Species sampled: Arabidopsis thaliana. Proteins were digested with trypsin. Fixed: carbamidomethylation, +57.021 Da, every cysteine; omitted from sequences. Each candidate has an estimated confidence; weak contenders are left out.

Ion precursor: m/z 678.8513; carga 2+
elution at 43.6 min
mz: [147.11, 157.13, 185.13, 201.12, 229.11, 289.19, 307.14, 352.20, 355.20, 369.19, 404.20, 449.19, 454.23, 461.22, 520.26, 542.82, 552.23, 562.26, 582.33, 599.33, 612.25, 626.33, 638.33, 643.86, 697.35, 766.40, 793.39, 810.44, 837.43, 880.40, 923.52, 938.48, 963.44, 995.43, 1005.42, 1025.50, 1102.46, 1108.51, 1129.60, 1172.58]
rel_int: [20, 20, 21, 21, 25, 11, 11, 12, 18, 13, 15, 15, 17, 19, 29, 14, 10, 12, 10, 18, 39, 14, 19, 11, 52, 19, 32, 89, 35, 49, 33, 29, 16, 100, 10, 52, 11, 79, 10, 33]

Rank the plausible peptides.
{"ALFSTAQFAMAAK": "99%"}

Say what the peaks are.
1025.50 = y10; 837.43 = y8; 1172.58 = y11; 938.48 = y9; 185.13 = b2; 201.12 = y2-NH3; 147.11 = y1; 157.13 = a2; 638.33 = y6; 766.40 = y7; 289.19 = y3